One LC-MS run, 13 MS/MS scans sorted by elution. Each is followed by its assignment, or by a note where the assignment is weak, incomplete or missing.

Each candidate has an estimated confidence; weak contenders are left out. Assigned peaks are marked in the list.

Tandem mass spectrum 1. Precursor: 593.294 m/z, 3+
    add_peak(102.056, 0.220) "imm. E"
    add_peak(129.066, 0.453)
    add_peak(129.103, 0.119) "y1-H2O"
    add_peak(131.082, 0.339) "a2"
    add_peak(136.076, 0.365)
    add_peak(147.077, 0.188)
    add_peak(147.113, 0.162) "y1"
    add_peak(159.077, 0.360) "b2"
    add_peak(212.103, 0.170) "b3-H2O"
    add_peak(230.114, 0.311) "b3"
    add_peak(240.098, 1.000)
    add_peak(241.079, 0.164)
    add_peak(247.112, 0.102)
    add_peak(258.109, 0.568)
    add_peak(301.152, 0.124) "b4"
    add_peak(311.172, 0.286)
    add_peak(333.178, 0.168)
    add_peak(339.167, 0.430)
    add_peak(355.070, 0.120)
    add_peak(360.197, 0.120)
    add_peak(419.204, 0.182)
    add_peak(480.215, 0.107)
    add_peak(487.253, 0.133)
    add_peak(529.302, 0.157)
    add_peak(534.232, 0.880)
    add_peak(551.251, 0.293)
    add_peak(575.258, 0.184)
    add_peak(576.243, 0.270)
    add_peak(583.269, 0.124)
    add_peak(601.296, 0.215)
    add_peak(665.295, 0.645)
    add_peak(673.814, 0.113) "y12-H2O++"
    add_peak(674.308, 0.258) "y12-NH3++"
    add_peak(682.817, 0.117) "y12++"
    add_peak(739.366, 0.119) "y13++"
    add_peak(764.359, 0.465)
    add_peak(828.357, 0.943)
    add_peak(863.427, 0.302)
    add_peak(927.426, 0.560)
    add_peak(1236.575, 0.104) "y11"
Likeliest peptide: SAAAIQEQTEGK[+57.0215]ESSGK
Probability: 25%
Other contenders: anything else [75%]

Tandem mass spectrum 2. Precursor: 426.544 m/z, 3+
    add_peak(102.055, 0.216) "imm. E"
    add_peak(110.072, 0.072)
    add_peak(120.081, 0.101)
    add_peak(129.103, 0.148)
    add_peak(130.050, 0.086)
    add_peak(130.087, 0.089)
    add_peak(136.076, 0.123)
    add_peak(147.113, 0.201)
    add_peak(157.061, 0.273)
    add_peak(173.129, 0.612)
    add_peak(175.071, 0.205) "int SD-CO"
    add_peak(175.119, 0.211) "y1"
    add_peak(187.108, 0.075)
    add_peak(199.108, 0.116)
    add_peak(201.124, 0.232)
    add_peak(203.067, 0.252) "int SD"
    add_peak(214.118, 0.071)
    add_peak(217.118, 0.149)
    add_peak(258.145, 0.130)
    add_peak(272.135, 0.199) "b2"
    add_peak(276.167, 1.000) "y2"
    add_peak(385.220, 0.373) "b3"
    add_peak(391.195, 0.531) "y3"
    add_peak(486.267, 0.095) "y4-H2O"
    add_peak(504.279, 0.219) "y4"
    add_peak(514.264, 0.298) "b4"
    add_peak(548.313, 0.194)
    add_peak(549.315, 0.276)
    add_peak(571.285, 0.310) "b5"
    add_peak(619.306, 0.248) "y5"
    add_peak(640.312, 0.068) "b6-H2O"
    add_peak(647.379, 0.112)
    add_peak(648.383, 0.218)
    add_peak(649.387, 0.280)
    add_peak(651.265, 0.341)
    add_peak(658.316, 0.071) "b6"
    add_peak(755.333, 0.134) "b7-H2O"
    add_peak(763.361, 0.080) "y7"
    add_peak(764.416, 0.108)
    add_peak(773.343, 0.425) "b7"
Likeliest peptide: RDLEGSDIDTR selected as M+1
Probability: 99%
Mods: none
Order taken from the database: R1-D2

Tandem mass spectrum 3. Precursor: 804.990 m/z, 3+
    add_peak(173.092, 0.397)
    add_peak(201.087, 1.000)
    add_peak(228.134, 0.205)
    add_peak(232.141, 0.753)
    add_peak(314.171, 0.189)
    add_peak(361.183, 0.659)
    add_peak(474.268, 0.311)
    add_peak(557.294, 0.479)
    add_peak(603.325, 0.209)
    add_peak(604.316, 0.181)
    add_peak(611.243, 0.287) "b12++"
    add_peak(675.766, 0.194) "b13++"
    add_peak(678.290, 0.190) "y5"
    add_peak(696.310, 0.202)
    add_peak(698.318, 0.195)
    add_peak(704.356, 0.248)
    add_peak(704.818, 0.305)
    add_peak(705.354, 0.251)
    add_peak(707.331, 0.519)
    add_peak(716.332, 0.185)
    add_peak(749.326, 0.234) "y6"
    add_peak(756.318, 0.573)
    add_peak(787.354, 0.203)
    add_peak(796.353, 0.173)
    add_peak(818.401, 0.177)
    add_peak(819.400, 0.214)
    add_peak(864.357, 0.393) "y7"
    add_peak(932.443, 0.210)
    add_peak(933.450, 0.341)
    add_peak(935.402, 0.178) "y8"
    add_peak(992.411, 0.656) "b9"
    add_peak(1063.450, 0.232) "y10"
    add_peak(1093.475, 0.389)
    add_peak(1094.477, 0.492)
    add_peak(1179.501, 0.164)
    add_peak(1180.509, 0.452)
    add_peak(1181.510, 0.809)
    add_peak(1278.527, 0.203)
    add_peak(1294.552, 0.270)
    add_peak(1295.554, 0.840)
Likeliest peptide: PDRDGYSNSGGDEAGADADDIC[+57.0215]R
Probability: 90%
Mods: carbamidomethylation on C22
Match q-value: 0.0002
Specificity: one end was not made by the enzyme
Order taken from the database: P1-S9, G10-D12, A14-G15, D19-R23

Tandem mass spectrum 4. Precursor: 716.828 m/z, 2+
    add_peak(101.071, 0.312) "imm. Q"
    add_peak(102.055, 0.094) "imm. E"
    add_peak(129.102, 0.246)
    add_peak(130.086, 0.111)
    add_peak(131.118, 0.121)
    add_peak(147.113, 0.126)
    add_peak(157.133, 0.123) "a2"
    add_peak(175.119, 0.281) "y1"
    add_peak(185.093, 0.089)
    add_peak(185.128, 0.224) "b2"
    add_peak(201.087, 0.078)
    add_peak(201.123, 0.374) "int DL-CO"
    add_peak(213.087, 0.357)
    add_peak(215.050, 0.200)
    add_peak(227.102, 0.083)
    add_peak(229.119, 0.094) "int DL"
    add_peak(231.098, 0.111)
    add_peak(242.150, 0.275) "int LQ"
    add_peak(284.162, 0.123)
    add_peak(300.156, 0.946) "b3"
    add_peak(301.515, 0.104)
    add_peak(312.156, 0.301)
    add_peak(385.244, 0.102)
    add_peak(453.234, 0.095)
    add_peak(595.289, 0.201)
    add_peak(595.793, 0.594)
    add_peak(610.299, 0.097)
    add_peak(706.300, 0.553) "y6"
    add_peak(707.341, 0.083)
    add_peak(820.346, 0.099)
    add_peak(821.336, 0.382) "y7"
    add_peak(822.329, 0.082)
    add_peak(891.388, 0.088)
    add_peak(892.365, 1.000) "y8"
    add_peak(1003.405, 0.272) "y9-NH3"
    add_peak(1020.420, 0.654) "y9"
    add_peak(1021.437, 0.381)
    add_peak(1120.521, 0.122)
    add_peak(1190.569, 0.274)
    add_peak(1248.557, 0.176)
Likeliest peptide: LADLQADGEESQ[+0.9840]R
Probability: 90%
Mods: deamidation on Q12
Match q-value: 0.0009
Order taken from the database: L1-A2, G8-Q12

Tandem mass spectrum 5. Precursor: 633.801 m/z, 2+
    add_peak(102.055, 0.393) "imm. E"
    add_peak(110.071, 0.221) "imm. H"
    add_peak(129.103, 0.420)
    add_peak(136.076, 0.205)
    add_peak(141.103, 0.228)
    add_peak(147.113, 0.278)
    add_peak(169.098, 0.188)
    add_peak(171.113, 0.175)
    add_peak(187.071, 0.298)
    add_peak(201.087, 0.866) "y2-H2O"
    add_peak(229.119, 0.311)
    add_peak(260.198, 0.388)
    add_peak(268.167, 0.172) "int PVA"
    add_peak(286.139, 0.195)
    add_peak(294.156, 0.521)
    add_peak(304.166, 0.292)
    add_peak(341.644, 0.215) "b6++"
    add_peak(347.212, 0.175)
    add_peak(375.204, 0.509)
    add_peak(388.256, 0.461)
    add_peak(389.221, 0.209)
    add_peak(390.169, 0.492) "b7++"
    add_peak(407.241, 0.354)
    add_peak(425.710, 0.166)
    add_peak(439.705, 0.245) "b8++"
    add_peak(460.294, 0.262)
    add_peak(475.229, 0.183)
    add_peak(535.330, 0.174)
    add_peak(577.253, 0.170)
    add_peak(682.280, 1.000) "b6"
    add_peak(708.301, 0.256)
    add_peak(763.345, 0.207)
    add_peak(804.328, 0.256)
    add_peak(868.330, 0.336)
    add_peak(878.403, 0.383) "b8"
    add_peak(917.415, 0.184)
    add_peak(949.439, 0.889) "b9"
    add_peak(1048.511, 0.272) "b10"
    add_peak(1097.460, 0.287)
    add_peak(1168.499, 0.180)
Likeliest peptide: HDATQEPVAVEA
Probability: 75%
Other contenders: anything else [25%]

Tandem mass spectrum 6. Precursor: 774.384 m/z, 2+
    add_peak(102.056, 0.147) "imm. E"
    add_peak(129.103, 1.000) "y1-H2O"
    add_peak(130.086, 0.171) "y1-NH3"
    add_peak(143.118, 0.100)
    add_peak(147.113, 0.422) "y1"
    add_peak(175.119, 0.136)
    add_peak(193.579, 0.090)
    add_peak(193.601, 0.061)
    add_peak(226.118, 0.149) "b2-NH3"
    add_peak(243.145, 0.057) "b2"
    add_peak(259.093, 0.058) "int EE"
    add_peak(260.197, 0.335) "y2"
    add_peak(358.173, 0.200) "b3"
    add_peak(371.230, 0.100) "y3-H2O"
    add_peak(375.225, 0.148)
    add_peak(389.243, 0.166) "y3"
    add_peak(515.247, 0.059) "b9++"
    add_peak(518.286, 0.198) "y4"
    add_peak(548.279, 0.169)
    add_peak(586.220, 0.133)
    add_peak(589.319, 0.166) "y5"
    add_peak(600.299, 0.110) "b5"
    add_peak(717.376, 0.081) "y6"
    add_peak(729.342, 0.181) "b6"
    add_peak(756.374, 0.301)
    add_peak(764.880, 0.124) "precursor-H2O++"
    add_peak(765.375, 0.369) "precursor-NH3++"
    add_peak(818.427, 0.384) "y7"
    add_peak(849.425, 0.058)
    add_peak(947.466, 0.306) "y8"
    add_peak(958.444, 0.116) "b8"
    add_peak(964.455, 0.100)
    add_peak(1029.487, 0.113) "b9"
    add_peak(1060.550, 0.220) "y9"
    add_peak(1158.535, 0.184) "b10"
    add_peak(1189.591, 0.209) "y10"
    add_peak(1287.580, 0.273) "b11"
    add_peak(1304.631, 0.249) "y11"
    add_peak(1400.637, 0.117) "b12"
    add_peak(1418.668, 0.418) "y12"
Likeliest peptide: KNDELETQAEELK selected as M+1
Probability: 99%
Mods: none
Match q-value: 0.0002
Order taken from the database: none

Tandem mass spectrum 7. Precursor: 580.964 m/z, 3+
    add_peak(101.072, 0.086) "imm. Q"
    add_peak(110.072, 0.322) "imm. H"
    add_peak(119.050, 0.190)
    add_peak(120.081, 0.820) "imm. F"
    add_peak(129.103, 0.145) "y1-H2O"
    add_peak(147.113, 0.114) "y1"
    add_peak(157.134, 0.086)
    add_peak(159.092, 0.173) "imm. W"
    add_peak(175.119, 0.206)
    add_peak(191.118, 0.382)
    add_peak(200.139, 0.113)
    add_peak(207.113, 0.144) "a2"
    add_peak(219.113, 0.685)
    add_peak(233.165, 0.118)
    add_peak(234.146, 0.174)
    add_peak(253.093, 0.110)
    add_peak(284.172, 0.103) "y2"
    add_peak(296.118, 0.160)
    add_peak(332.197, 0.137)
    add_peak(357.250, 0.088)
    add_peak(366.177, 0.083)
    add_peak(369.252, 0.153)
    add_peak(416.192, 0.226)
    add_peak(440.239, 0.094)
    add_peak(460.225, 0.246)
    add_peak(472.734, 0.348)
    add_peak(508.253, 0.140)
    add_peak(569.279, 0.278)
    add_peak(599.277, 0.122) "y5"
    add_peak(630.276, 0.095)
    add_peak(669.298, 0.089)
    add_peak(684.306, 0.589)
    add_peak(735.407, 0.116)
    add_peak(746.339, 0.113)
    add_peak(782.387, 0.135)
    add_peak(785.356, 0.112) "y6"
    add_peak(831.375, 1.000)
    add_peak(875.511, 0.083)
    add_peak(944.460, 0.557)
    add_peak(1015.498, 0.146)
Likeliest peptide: FSPK[+57.0215]TLPQWAEDHK
Probability: 30%
Other contenders: [+57.0215]-FSPKTLPQWAEDHK [5%]; anything else [65%]
Positional isomers that this scan does not fully resolve.

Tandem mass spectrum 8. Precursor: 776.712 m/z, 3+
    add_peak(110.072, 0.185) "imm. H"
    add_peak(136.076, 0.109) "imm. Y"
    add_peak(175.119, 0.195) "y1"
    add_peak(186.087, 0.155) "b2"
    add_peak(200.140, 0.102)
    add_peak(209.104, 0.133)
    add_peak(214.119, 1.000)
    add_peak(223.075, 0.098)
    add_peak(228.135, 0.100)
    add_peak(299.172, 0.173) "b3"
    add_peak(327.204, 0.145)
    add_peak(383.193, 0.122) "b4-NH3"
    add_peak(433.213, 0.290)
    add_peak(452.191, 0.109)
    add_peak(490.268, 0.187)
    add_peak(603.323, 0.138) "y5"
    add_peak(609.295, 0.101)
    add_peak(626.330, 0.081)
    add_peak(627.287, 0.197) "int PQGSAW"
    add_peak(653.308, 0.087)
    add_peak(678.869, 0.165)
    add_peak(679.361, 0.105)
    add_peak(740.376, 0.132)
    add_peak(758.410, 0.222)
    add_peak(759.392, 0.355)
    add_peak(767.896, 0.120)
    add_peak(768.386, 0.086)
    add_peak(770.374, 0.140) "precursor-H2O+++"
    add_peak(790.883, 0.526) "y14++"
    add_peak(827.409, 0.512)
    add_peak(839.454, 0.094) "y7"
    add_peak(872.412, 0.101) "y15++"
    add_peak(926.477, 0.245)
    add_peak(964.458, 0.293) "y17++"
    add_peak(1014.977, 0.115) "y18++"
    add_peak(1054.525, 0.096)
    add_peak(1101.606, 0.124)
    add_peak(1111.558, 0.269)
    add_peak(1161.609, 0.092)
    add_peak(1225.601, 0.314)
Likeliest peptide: QGITPSYPQGSAWDHVSNNIR selected as M+1
Probability: 90%
Mods: none
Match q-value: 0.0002
Order taken from the database: Q1-G2, P5-S6, P8-D14, H15-V16, S17-I20

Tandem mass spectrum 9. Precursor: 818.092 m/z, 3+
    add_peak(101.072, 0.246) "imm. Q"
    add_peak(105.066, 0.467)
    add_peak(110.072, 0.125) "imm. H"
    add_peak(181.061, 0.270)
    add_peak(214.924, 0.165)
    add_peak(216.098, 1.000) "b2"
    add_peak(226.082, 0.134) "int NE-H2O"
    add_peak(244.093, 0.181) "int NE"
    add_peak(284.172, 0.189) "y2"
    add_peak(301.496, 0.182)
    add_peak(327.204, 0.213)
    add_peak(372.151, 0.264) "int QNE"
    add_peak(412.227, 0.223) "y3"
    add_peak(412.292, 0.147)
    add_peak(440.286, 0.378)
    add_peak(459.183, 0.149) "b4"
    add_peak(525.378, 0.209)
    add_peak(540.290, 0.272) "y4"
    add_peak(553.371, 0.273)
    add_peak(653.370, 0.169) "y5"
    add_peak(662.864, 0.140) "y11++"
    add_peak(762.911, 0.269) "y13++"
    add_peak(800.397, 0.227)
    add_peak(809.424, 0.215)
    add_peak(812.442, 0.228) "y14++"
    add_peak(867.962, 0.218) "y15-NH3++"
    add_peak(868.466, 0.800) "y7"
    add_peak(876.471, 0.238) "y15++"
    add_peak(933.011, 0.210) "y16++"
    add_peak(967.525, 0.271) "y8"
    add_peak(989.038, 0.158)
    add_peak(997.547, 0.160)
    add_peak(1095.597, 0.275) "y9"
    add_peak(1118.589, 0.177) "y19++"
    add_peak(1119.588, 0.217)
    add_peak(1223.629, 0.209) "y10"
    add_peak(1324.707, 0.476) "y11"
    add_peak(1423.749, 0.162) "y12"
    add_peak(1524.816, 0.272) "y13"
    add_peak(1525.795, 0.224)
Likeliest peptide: SQNEQLQVTVTQQVSQIQQHK selected as M+1
Probability: 99%
Mods: none
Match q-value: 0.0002
Order taken from the database: S1-Q2, N3-E4, S15-Q16, H20-K21

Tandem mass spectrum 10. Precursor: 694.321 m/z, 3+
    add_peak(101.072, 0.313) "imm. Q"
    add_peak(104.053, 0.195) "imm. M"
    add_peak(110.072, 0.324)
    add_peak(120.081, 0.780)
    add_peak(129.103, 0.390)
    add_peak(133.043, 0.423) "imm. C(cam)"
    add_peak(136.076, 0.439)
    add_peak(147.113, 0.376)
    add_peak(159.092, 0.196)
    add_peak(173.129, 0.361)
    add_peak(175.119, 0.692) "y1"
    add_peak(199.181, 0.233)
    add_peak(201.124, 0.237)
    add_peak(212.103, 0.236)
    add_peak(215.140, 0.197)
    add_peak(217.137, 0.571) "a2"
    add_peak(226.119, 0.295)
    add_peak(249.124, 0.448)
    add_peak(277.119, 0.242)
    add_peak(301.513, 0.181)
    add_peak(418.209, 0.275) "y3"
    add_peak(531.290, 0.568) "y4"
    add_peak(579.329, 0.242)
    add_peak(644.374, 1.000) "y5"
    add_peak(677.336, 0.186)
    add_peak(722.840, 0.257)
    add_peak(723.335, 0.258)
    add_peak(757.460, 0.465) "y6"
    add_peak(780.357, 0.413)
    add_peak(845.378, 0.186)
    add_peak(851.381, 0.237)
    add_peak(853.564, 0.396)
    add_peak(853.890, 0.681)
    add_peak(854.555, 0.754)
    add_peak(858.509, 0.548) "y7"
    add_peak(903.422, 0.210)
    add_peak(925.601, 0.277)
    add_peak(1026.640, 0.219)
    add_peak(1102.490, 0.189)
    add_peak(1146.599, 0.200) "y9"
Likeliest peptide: MLGSC[+57.0215]C[+57.0215]PQC[+57.0215]QTILLQDR selected as M+1
Probability: 90%
Mods: carbamidomethylation on C5, carbamidomethylation on C6 and carbamidomethylation on C9
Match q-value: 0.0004
Order taken from the database: M1-Q8, C9-Q10, Q15-D16

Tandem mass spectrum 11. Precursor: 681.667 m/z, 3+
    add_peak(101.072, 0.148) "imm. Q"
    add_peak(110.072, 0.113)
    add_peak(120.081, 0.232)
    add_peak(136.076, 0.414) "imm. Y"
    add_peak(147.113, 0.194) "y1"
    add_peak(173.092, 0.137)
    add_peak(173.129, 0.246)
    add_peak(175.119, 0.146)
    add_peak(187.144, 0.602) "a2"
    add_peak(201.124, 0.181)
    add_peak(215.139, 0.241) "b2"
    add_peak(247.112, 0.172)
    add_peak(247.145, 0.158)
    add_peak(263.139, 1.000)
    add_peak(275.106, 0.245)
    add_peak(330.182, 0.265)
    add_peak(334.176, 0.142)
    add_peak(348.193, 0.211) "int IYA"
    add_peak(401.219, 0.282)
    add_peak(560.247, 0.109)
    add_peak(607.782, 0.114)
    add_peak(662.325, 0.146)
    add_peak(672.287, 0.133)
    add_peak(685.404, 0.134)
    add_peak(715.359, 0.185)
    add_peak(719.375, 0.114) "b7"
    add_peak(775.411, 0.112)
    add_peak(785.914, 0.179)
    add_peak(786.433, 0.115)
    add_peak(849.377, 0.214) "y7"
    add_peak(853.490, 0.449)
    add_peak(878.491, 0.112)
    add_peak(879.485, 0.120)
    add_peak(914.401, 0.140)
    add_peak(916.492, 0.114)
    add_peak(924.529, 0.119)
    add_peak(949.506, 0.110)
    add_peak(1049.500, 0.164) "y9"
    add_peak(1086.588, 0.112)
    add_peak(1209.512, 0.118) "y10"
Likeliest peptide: TIYAGNVLC[+57.0215]TVQC[+57.0215]DEAVK selected as M+2
Probability: 85%
Other contenders: anything else [15%]
Mods: carbamidomethylation on C9 and carbamidomethylation on C13
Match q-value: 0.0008
Order taken from the database: T1-I2, Y3-V7, T10-V11, Q12-V17

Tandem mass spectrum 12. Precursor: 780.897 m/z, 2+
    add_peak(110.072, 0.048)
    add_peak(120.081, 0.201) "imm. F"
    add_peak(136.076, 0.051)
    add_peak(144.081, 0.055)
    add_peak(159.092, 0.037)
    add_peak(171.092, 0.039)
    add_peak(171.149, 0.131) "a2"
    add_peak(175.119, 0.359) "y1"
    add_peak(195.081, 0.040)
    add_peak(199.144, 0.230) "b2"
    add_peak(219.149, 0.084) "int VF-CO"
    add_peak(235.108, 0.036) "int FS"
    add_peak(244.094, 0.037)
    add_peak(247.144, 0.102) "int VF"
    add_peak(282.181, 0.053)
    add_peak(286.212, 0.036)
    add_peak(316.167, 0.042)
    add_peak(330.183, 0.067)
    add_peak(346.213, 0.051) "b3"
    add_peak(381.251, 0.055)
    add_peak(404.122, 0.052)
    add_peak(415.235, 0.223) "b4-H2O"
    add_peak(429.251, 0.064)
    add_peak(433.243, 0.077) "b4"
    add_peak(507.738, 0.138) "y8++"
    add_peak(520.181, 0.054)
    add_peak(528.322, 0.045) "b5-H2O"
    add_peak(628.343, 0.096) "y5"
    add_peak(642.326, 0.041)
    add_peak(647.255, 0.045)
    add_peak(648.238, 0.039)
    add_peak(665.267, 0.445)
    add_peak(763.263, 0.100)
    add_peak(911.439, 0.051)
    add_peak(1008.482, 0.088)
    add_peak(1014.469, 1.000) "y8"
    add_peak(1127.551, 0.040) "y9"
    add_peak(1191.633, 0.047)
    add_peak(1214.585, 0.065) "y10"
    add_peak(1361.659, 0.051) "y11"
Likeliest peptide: VVFSIPC[+57.0215]EPQLDR selected as M+1
Probability: 99%
Mods: carbamidomethylation on C7
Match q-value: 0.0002
Order taken from the database: P6-E8, P9-D12

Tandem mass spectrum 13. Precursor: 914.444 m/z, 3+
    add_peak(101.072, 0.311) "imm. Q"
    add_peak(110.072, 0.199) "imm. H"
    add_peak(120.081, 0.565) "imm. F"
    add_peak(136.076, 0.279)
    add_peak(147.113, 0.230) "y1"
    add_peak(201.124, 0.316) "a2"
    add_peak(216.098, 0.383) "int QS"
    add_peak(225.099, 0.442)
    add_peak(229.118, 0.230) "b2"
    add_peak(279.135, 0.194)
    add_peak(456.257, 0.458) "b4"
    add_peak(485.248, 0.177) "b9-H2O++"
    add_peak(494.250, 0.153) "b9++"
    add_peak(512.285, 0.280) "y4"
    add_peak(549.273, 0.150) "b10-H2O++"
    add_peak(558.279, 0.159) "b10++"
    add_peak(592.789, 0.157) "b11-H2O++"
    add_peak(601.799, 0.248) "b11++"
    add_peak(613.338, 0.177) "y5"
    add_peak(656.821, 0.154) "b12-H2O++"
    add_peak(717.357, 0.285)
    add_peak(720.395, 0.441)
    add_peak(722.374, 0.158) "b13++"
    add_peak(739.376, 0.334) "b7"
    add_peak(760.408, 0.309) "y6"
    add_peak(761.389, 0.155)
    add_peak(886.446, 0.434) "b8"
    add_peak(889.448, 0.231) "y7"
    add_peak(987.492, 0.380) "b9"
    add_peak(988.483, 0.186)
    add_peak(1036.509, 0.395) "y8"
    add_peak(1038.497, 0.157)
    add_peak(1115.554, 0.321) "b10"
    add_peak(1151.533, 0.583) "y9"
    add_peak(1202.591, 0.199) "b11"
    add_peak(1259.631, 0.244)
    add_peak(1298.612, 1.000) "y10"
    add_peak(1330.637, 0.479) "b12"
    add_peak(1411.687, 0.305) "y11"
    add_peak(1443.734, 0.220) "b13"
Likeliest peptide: DLARPGEFTQSQIFDFEFTHVEK
Probability: 99%
Mods: none
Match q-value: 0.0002
Order taken from the database: D1-L2, A3-R4, P5-E7, H20-E22

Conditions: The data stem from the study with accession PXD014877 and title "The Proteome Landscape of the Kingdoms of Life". enzyme=trypsin. The fragmentation method was HCD, and the measurements were made on Q Exactive.